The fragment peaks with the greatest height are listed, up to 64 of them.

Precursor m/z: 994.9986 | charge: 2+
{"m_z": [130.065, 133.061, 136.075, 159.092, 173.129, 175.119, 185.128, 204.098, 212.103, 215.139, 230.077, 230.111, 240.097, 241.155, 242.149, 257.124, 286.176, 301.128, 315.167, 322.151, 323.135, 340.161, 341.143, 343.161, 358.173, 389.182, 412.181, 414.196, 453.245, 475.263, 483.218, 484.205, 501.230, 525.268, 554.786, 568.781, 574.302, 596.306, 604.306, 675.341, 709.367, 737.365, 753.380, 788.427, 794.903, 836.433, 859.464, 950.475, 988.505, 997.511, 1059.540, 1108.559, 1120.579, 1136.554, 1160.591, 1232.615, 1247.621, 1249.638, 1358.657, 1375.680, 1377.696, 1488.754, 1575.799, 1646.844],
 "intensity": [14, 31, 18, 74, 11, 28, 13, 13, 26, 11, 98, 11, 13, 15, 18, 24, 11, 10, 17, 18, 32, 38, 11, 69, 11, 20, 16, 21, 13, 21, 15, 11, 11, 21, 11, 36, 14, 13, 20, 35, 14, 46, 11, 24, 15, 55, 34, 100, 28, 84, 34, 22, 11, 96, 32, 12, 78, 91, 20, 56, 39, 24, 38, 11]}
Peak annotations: {"y1": 175.119, "b2": 230.077, "a3": 315.167, "b3": 343.161, "b4": 414.196, "y4": 475.263, "b5-H2O": 483.218, "b5-NH3": 484.205, "b5": 501.230, "b6-H2O": 596.306, "y5": 604.306, "y6": 675.341, "y7": 788.427, "y8": 859.464, "y9": 988.505, "y10": 1059.540, "y11": 1160.591, "y12": 1247.621, "y13-NH3": 1358.657, "y13": 1375.680, "y14": 1488.754, "y15": 1575.799, "y16": 1646.844}
Peptide call: DNLASLQSTAEALAEQTAR
Match probability: 99%
Molecular formula: C81H137N25O33
Monoisotopic mass: 1987.9811 Da
Share of listed intensity explained: 39%
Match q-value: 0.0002
Source protein: Coiled-coil domain-containing protein 22 homolog (PTSG_03231, F2U4L3)
Position in protein: 347-365
Organism: Salpingoeca rosetta
Stretches of unproven order: D1-N2, Q16-A18

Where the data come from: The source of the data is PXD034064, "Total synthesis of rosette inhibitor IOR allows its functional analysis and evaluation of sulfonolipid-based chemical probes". The enzyme used for digestion was trypsin.